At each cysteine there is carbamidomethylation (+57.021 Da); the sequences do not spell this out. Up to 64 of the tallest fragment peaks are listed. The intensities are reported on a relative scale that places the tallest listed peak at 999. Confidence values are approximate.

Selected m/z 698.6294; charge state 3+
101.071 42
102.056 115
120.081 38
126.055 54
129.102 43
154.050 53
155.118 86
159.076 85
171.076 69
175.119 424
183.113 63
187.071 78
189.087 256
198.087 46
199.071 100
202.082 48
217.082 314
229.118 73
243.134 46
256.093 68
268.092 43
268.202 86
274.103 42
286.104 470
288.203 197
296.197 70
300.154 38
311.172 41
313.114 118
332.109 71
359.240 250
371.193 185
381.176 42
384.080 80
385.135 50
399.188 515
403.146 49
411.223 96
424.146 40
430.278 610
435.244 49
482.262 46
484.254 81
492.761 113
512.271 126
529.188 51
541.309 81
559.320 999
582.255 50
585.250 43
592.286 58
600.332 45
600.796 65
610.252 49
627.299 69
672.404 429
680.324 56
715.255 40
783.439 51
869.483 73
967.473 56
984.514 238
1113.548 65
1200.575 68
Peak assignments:
175.12 → y1
288.20 → y2
359.24 → y3
430.28 → y4
559.32 → y5
672.40 → y6
217.08 → b2
384.08 → b3
610.25 → b5
541.31 → y5-H2O
783.44 → y7-NH3
869.48 → y8-H3PO4
435.24 → y8-H3PO4 2+
984.51 → y9-H3PO4
492.76 → y9-H3PO4 2+
1113.55 → y10-H3PO4
600.80 → y11-H3PO4 2+
199.07 → b2-H2O
286.10 → b3-H3PO4
399.19 → b4-H3PO4
512.27 → b5-H3PO4
627.30 → b6-H3PO4
189.09 → a2
582.26 → a5
159.08 → internal AS
187.07 → internal DA
229.12 → internal ID
243.13 → internal LE
256.09 → internal DAS-H2O
274.10 → internal DAS
300.15 → internal IDA
332.11 → internal SED
371.19 → internal QLE
403.15 → internal DASE
101.07 → Imm-Q
102.06 → Imm-E
Best match: SES[Phospho]LIDASEDS[Phospho]QLEAAIR - 0.98
Elemental formula: C79H134N22O40P2 | Precursor mass error: +2.9 ppm | Bond coverage: 9 of 17 | Protein: UBX domain-containing protein 7 (UBXN7, O94888) | Location: 278-295 | Observed mass: 2092.866 Da | Residues the ladder does not order: S1-E2, D6-Q12

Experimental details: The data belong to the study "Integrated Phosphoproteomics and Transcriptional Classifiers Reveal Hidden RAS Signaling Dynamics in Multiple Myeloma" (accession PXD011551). Sample from Homo sapiens. The sample: health: multiple myeloma; strain: MM.1S; extract: phosphopeptide enrichment (Fe3+-IMAC). Enzyme: trypsin. Data were collected with HCD fragmentation on Q Exactive Plus.